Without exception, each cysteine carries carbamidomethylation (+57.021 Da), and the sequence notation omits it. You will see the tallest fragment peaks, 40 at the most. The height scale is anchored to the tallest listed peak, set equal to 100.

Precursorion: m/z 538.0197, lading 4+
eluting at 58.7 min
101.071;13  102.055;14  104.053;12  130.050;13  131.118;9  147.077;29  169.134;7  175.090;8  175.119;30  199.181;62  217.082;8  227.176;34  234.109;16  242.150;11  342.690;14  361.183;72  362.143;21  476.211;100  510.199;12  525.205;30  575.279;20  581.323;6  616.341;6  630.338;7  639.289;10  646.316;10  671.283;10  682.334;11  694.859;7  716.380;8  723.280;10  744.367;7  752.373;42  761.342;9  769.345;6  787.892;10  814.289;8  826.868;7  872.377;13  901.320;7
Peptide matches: {"IILQGSPVVQMAEDAVDGER plus a sodium ion in place of a proton (+21.982 Da), site not determined": 0.40}
Peak labels:
  101.071 imm(Q)
  102.055 imm(E)
  104.053 imm(M)
  175.119 y1+
  199.181 a2+
  227.176 b2+
  242.150 int. LQ
  361.183 y3+
  476.211 y4+
  575.279 y5+
  646.316 y6+
  671.283 y12++
  761.342 y7+
  769.345 y14++

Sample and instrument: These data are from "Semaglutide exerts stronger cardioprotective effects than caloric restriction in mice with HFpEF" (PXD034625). The specimen is from Mus musculus. The proteins had been digested by trypsin. The peptide ions were fragmented by HCD.